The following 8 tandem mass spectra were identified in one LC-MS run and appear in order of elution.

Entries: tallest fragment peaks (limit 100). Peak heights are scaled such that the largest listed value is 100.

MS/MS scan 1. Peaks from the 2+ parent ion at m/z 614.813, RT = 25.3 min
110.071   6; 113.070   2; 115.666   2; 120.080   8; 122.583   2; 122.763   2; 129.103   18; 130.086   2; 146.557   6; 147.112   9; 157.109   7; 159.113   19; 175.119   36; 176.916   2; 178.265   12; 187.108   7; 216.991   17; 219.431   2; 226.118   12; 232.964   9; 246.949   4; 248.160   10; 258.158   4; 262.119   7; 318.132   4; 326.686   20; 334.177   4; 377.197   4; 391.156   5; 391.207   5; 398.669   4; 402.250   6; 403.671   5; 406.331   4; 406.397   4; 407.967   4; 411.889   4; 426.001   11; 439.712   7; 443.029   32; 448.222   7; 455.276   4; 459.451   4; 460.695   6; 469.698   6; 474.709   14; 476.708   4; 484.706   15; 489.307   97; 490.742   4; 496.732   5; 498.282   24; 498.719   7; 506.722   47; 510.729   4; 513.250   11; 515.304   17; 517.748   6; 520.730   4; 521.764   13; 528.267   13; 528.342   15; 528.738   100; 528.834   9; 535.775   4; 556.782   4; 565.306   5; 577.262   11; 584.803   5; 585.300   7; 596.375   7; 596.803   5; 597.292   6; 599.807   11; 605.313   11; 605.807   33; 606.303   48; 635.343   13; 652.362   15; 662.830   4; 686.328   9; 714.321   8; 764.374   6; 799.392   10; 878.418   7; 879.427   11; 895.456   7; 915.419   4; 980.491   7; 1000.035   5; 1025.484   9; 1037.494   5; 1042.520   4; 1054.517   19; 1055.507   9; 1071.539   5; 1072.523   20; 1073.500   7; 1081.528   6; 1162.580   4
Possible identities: {"SVFNEHPSRR": "99%"}
Elemental formula: C52H81N19O16; Bond coverage: 6 of 9
Ion assignments: 175.119 y1 | 515.304 y4 | 652.362 y5 | 326.686 y5(2+) | 391.207 y6(2+) | 895.456 y7 | 1042.520 y8 | 521.764 y8(2+) | 187.108 b2 | 334.177 b3 | 448.222 b4 | 577.262 b5 | 714.321 b6 | 1054.517 b9 | 157.109 y1-H2O | 498.282 y4-NH3 | 635.343 y5-NH3 | 764.374 y6-NH3 | 878.418 y7-NH3 | 439.712 y7-NH3(2+) | 1025.484 y8-NH3 | 513.250 y8-NH3(2+) | 1037.494 b9-NH3 | 159.113 a2 | 686.328 a6 | 605.807 precursor-H2O(2+) | 606.303 precursor-NH3(2+) | 110.071 immonium H | 120.080 immonium F

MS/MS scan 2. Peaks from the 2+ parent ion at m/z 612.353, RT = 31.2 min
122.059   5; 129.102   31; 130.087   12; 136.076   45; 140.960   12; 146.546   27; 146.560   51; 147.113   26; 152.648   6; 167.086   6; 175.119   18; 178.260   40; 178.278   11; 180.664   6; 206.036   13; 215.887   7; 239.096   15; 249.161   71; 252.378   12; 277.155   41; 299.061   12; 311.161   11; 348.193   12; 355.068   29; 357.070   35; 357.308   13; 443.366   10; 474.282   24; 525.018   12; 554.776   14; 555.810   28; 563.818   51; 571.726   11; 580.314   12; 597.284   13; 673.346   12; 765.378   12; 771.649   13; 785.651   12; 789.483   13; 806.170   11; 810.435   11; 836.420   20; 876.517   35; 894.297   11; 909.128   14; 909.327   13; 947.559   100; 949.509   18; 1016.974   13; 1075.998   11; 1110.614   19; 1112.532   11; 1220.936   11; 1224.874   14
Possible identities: {"IYASSKDAIKK": "99%"}
Elemental formula: C55H94N14O17; Bond coverage: 8 of 10
Ion assignments: 147.113 y1 | 789.483 y7 | 876.517 y8 | 947.559 y9 | 474.282 y9(2+) | 1110.614 y10 | 555.810 y10(2+) | 277.155 b2 | 348.193 b3 | 765.378 b7 | 836.420 b8 | 949.509 b9 | 129.102 y1-H2O | 130.087 y1-NH3 | 249.161 a2 | 136.076 immonium Y

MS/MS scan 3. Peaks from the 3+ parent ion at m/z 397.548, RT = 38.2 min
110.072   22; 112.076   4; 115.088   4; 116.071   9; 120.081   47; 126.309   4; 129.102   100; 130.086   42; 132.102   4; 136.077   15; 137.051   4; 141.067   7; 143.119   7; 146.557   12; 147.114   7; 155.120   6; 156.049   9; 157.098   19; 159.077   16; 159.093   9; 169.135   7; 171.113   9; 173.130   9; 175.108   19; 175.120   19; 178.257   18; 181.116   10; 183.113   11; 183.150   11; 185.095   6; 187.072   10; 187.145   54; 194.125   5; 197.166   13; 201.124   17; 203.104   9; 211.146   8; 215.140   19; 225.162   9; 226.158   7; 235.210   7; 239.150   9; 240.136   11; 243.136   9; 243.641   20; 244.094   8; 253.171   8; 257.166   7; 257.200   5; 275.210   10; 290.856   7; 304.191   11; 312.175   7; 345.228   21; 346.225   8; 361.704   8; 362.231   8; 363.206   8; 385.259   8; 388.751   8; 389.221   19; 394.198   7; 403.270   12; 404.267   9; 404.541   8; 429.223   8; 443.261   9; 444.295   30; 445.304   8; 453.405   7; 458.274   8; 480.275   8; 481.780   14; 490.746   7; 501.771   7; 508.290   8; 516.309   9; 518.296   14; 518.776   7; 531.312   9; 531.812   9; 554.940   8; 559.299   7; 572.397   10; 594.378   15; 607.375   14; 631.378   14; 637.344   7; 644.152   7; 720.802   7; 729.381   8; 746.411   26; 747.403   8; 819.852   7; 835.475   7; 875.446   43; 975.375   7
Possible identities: {"TTIEDLDQKK": "99%"}
Elemental formula: C50H87N13O20; Bond coverage: 8 of 9
Ion assignments: 147.114 y1 | 275.210 y2 | 403.270 y3 | 518.296 y4 | 631.378 y5 | 746.411 y6 | 875.446 y7 | 203.104 b2 | 129.102 y1-H2O | 130.086 y1-NH3 | 257.200 y2-H2O | 385.259 y3-H2O | 729.381 y6-NH3 | 429.223 y7-H2O(2+) | 185.095 b2-H2O | 175.108 a2

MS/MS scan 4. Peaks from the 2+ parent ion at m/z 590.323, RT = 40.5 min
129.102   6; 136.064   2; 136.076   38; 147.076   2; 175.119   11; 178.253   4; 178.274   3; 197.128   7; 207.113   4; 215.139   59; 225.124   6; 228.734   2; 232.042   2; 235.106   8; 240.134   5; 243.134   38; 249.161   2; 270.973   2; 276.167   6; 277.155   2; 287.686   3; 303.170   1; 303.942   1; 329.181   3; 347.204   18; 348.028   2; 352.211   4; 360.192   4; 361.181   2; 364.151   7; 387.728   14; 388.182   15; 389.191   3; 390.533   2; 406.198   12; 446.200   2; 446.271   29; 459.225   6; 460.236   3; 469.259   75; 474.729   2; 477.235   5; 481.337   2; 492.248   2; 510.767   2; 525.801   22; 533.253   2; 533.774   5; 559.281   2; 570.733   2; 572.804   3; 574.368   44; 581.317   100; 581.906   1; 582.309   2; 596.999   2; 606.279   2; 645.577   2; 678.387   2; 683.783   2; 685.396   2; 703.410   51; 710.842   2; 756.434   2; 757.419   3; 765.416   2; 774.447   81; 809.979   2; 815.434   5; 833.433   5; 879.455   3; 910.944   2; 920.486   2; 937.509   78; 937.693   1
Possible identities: {"ELYAEKVATR": "99%"}
Elemental formula: C52H86N14O17; Bond coverage: 9 of 9
Ion assignments: 175.119 y1 | 276.167 y2 | 347.204 y3 | 446.271 y4 | 574.368 y5 | 287.686 y5(2+) | 703.410 y6 | 352.211 y6(2+) | 774.447 y7 | 387.728 y7(2+) | 937.509 y8 | 469.259 y8(2+) | 525.801 y9(2+) | 243.134 b2 | 406.198 b3 | 477.235 b4 | 606.279 b5 | 833.433 b7 | 685.396 y6-H2O | 756.434 y7-H2O | 757.419 y7-NH3 | 920.486 y8-NH3 | 225.124 b2-H2O | 459.225 b4-H2O | 815.434 b7-H2O | 215.139 a2 | 581.317 precursor-H2O(2+) | 207.113 internal-YA-CO | 235.106 internal-YA | 249.161 internal-LY-CO | 277.155 internal-LY | 329.181 internal-AEK | 364.151 internal-YAE | 492.248 internal-YAEK | 136.076 immonium Y

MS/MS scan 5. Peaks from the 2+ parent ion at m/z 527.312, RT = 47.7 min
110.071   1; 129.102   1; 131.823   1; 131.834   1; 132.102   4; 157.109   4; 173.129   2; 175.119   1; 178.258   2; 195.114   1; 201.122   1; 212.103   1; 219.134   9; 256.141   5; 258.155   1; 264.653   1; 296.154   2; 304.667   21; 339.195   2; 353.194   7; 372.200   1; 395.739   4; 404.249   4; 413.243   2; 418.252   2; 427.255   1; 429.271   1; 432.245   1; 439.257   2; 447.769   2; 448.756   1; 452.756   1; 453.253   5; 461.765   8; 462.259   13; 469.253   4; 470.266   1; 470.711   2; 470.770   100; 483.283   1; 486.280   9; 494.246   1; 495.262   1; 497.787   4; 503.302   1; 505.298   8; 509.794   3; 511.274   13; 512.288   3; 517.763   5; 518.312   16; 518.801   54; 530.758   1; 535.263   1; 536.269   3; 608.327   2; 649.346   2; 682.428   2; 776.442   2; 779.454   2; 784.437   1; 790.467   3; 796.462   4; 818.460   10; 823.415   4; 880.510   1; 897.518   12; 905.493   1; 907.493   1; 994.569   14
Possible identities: {"RTNRPPLSL": "99%"}
Elemental formula: C45H80N16O13; Bond coverage: 7 of 8
Ion assignments: 132.102 y1 | 219.134 y2 | 429.271 y4 | 682.428 y6 | 796.462 y7 | 897.518 y8 | 258.155 b2 | 372.200 b3 | 264.653 b4(2+) | 418.252 b7(2+) | 461.765 b8(2+) | 201.122 y2-H2O | 779.454 y7-NH3 | 511.274 b4-NH3 | 256.141 b4-NH3(2+) | 608.327 b5-NH3 | 304.667 b5-NH3(2+) | 353.194 b6-NH3(2+) | 818.460 b7-NH3 | 905.493 b8-NH3 | 452.756 b8-H2O(2+) | 453.253 b8-NH3(2+) | 518.312 precursor-H2O(2+) | 518.801 precursor-NH3(2+) | 195.114 internal-PP | 469.253 internal-TNRP

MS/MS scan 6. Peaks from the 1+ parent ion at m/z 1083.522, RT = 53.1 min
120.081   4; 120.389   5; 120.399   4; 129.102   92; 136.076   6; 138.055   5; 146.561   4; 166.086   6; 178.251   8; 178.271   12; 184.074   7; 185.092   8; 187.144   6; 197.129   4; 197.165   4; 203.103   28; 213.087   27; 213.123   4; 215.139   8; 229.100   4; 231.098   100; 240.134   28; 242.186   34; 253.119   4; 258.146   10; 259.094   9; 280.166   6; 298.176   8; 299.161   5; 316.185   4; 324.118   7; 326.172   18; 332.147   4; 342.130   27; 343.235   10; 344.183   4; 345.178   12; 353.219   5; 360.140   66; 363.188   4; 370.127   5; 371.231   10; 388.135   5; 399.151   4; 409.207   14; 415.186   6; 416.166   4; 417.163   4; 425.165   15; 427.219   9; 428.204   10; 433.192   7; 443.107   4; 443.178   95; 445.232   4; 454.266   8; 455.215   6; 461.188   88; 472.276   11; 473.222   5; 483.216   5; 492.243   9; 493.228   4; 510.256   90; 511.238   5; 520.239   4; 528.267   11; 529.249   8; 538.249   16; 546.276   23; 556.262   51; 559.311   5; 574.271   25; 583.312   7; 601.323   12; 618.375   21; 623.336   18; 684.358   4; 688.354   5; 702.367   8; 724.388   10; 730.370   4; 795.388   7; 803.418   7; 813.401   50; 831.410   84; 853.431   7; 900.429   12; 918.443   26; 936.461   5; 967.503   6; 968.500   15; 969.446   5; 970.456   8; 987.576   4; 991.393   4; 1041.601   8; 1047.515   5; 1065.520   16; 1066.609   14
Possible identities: {"TEETLKESF": "99%"}
Elemental formula: C47H74N10O19; Bond coverage: 7 of 8
Ion assignments: 166.086 y1 | 253.119 y2 | 510.256 y4 | 623.336 y5 | 724.388 y6 | 853.431 y7 | 231.098 b2 | 360.140 b3 | 461.188 b4 | 574.271 b5 | 702.367 b6 | 831.410 b7 | 918.443 b8 | 492.243 y4-H2O | 493.228 y4-NH3 | 443.178 b4-H2O | 556.262 b5-H2O | 684.358 b6-H2O | 813.401 b7-H2O | 900.429 b8-H2O | 203.103 a2 | 332.147 a3 | 433.192 a4 | 546.276 a5 | 803.418 a7 | 1065.520 precursor-H2O | 187.144 internal-TL-CO | 197.129 internal-TL-H2O | 215.139 internal-TL | 240.134 internal-KE-H2O | 242.186 internal-LK | 258.146 internal-KE | 259.094 internal-EE | 326.172 internal-ETL-H2O | 343.235 internal-TLK | 344.183 internal-ETL | 345.178 internal-KES | 353.219 internal-LKE-H2O | 371.231 internal-LKE | 472.276 internal-ETLK | 473.222 internal-EETL | 120.081 immonium F

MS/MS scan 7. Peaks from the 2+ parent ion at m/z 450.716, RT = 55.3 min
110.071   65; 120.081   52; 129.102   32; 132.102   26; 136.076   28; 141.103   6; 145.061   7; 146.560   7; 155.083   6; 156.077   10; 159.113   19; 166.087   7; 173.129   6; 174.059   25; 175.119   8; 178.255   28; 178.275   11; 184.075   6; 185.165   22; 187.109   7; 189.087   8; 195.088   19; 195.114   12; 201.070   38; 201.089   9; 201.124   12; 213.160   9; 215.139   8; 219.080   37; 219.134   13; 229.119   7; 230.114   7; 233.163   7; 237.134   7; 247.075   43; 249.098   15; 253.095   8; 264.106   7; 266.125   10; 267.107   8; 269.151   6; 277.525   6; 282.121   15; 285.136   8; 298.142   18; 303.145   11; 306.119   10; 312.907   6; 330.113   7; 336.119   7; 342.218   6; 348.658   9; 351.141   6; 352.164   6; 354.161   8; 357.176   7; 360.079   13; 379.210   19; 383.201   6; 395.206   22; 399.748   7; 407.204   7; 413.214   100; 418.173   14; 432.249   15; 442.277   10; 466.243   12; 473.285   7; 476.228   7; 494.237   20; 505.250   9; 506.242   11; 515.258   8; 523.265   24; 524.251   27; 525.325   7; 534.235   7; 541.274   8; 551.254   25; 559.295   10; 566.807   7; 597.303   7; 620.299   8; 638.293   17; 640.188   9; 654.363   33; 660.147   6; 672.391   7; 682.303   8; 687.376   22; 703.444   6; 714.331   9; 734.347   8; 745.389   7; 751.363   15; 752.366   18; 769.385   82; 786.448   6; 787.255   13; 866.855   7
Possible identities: {"MDLQHGSL": "99%"}
Elemental formula: C37H61N11O13S; Bond coverage: 6 of 7
Ion assignments: 132.102 y1 | 219.134 y2 | 413.214 y4 | 541.274 y5 | 654.363 y6 | 769.385 y7 | 247.075 b2 | 682.303 b6 | 201.124 y2-H2O | 395.206 y4-H2O | 523.265 y5-H2O | 524.251 y5-NH3 | 752.366 y7-NH3 | 219.080 a2 | 282.121 internal-HGS | 357.176 internal-DLQ | 379.210 internal-LQH | 494.237 internal-DLQH | 110.071 immonium H

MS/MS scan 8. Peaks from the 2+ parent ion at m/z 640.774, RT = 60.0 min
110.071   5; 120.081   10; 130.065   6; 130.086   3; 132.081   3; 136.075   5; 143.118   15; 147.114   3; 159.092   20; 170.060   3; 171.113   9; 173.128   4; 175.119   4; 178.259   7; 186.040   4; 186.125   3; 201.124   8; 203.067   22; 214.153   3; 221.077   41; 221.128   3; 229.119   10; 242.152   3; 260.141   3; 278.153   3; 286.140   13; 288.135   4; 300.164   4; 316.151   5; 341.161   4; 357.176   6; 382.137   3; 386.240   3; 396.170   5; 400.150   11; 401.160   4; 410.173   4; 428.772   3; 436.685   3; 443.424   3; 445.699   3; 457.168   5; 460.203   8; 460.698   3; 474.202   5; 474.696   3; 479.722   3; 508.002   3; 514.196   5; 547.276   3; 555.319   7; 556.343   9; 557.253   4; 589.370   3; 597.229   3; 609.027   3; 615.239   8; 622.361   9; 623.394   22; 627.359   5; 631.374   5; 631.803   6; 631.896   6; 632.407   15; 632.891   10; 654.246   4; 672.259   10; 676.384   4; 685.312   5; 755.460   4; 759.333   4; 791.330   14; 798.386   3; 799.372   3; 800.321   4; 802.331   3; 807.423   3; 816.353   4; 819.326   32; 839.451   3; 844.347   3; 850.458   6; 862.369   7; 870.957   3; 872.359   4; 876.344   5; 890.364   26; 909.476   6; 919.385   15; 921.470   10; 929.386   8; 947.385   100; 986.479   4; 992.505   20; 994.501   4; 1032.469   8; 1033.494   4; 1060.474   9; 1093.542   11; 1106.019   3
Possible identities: {"MMHGGTGFAGIDS": "99%"}
Elemental formula: C53H81N15O18S2; Bond coverage: 9 of 12
Ion assignments: 221.077 y2 | 400.150 b3 | 457.168 b4 | 514.196 b5 | 615.239 b6 | 672.259 b7 | 819.326 b8 | 410.173 b8(2+) | 890.364 b9 | 947.385 b10 | 474.202 b10(2+) | 1060.474 b11 | 203.067 y2-H2O | 316.151 y3-H2O | 382.137 b3-H2O | 597.229 b6-H2O | 654.246 b7-H2O | 401.160 b8-H2O(2+) | 872.359 b9-H2O | 436.685 b9-H2O(2+) | 929.386 b10-H2O | 791.330 a8 | 862.369 a9 | 143.118 internal-GI-CO | 171.113 internal-GI | 201.124 internal-ID-CO | 229.119 internal-ID | 242.152 internal-AGI | 286.140 internal-GID | 357.176 internal-AGID | 110.071 immonium H | 120.081 immonium F

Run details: Sample species: Homo sapiens. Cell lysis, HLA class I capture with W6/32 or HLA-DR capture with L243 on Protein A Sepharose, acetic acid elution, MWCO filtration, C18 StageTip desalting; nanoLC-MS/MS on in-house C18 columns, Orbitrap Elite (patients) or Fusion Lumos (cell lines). Sample details: clinical group: acute myeloid leukemia; extract: HLA-bound peptides (immunoprecipitation). Digestion: none; peptides measured without protease treatment. Frag. method: HCD.